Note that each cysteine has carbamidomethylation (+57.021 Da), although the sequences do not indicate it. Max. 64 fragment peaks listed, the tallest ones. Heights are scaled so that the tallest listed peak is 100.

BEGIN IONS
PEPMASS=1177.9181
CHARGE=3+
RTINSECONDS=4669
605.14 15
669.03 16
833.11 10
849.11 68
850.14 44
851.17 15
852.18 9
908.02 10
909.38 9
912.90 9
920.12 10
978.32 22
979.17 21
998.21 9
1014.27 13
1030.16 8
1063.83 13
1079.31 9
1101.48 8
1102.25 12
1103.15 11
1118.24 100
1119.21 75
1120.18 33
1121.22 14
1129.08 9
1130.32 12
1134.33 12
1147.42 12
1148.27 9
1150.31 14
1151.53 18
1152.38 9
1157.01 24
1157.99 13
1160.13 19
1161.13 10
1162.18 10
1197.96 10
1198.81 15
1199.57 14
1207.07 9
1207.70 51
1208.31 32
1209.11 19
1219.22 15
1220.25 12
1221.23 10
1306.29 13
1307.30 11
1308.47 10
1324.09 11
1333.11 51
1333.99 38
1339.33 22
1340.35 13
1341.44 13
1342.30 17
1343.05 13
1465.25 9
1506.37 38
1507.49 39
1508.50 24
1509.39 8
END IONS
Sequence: (+42.01)-SAAAAVRPLVTVQTVDSDMATDATPTAPFPDVM(+15.99)K (fairly confident)
Modifications: acetylation on the N-terminus and oxidation on M33
Chemical formula: C152H247N39O53S2
Intensity explained: 48%
Order not fixed by the main ion series: S1-R7, P8-V10, V12-A20, T21-A23, P25-T26, P28-F29, P30-K34
Fragment annotation: y5 605.14, b7 669.03, y7 849.11, y7 M+1 850.14, y8 920.12, b10 978.32, b21^2 or y30^3 1063.83, b11 1079.31, y10 1118.24, y10 M+1 1119.21, b23^2 1157.01, b24^2 1207.70, y11 1219.22, y11 M+1 1220.25, b27-H2O^2 1333.11, y14 1506.37, y14 M+1 1507.49

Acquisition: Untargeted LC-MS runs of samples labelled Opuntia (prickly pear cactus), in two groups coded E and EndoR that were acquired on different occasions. The digestion used trypsin. Fragmentation type: CID. Expect fragment mass errors of up to 0.5 m/z.